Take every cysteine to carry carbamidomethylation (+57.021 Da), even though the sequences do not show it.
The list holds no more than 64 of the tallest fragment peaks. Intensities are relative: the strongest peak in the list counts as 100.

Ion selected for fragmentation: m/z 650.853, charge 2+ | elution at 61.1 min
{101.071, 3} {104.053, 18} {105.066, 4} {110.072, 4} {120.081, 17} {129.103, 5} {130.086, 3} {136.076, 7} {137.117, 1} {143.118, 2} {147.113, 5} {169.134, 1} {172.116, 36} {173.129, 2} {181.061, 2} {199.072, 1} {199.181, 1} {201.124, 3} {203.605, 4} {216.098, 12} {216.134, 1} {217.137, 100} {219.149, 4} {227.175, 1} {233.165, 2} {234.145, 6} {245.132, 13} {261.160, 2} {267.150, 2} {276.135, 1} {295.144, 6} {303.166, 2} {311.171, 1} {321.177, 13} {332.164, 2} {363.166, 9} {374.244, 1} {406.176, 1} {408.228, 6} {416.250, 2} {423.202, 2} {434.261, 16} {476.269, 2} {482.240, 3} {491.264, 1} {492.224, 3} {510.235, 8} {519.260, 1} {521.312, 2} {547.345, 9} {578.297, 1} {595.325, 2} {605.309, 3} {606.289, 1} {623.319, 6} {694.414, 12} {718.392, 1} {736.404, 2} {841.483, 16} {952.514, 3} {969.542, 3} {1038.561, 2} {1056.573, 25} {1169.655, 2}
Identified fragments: 147.113 (y1+); 234.145 (y2+); 321.177 (y3+); 434.261 (y4+); 547.345 (y5+); 694.414 (y6+); 841.483 (y7+); 969.542 (y8+); 1056.573 (y9+); 1169.655 (y10+); 245.132 (b2+); 332.164 (b3+); 129.103 (y1-H2O+); 130.086 (y1-NH3+); 216.134 (y2-H2O+); 303.166 (y3-H2O+); 416.250 (y4-H2O+); 952.514 (y8-NH3+); 476.269 (y8-H2O++); 1038.561 (y9-H2O+); 217.137 (a2+); 173.129 (internal IS-CO); 199.181 (internal IL-CO); 201.124 (internal IS); 216.098 (internal SQ); 227.175 (internal IL); 233.165 (internal FI-CO); 261.160 (internal FI); 267.150 (internal FF-CO); 276.135 (internal QF); 295.144 (internal FF); 363.166 (internal SQF); 374.244 (internal FIL); 408.228 (internal FFI); 423.202 (internal QFF); 510.235 (internal SQFF); 521.312 (internal FFIL); 101.071 (immonium Q); 104.053 (immonium M); 120.081 (immonium F)
Peptide: MISQFFILSSK
Match probability: 0.99
Mods: none; Theoretical neutral mass: 1299.6897 Da; Cleavages seen: 10 of 10; From protein: AP-4 complex subunit mu-1 (AP4M1, O00189); Taxon: Homo sapiens; Neutral mass: 1299.691 Da; Order not fixed by the main ion series: none

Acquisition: Source organism: Homo sapiens. The sample: strain: HEK293; material: cells; method: SILAC labelling; fraction: 13. enzyme=trypsin. The technique used to fragment the peptides was HCD.